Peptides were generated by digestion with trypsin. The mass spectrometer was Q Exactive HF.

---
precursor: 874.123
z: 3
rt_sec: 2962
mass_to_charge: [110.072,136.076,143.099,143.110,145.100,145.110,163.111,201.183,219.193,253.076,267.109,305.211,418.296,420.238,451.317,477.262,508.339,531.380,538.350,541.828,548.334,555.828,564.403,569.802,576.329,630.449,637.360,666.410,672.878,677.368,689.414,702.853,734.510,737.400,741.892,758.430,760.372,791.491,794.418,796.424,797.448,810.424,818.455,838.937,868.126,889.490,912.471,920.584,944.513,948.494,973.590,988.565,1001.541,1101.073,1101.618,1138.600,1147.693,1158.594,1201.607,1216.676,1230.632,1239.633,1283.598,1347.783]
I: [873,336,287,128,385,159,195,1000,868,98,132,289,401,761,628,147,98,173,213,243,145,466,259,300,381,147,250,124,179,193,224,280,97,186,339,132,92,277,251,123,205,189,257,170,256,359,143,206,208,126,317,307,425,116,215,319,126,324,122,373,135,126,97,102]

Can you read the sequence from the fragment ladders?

The precursor at m/z 874.123 with charge 3+ has a neutral mass of 2619.347 Da.

For the y series, read from the C-terminus and start from water plus a proton (19.018):
y1 451.317: +432.299 = K(+304.21)
y2 538.350: +87.033 = S
y3 666.410: +128.060 = Q
y4 797.448: +131.038 = M
y5 944.513: +147.065 = F
y6 1001.541: +57.028 = G
y7 1138.600: +137.059 = H
Subtracting the last y ion from MH+: 1481.75 = a stretch that the mass alone does not identify

b series, reading in from the N-terminus, initial value a proton (1.007):
b1 420.238: +419.231 = D with the terminal +304.21
b2 477.262: +57.024 = G
b3 576.329: +99.067 = V
b4 689.414: +113.085 = L/I
b5 818.455: +129.041 = E
b6 889.490: +71.035 = A
b7 988.565: +99.075 = V
b9 1216.676: +228.111 = possibly D + L/I, or E + V, or M + P

Across the two ladders, b 1216.676 to the complement of y 1138.600: 266.09 = possibly E + H

These singly charged ions give only part of the sequence: [iTRAQ8plex]-DGVLEAV[228.111 Da][266.09 Da]HGFMQSK[iTRAQ8plex]. I and L are not distinguished.

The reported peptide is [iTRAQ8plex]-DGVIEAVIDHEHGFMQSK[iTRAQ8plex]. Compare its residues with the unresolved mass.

ID weighs 228.111, for the gap of 228.111.
HE weighs 266.102, for the gap of 266.09.
Calculated mass 2619.358 Da; observed 2619.347 Da.

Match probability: 0.99
Labelled peaks: 110.072 (imm(H)), 420.238 (b1), 451.317 (y1), 1001.541 (y6), 576.329 (b3), 1216.676 (b9), 889.490 (b6), 741.892 (b11++), 1138.600 (y7), 988.565 (b7), 569.802 (y7++), 305.211 (cleaved tag), 702.853 (y9++), 818.455 (b5), 868.126 (precursor-H2O+++), 689.414 (b4), 538.350 (y2), 944.513 (y5), 797.448 (y4), 677.368 (b10++), 810.424 (b12++), 838.937 (b13++), 477.262 (b2), 548.334 (a3), 912.471 (b14++), 267.109 (int HE), 666.410 (y3), 1101.073 (y17++), 760.372 (y10++)